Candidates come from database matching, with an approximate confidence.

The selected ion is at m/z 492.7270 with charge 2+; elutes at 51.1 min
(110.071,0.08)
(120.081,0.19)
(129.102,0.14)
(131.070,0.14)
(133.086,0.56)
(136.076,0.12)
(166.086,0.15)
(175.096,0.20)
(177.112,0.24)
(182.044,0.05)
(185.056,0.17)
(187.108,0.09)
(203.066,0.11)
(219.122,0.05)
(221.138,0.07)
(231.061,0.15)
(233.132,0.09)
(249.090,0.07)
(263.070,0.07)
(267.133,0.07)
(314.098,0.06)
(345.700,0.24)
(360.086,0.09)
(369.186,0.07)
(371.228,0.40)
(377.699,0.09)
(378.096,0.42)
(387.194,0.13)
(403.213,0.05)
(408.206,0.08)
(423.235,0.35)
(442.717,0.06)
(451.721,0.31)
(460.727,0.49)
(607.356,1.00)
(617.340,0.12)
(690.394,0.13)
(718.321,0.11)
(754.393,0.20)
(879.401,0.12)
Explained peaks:
mz,ion
166.09,y1
267.13,y2
423.24,y3
607.36,y5
754.39,y6
377.70,y6++
231.06,b2
378.10,b3
718.32,b6
690.39,y6-CH4SO
345.70,y6-CH4SO++
369.19,y6-NH3++
314.10,b3-CH4SO
360.09,b3-H2O
203.07,a2
460.73,prec-CH4SO++
263.07,internal DM[Oxidation]
120.08,imm F
Peptide matches:
1. DDM[Oxidation]LARTF (near certain)
Molecular formula: C41H65N11O15S
Calculated monoisotopic mass: 983.4382 Da
Intensity explained: 54%
Backbone bonds with an ion: 5 of 7
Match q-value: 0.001
Order taken from the database: L4-A5

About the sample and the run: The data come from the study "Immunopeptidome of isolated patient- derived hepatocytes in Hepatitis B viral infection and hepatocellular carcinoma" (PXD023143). Organism of origin: Homo sapiens. Sample conditions: extract: HLA-I bound peptides (immunoprecipitation). No enzymatic digestion preceded the measurement of these peptides. Mass spectrometer Orbitrap Fusion Lumos, fragmentation HCD.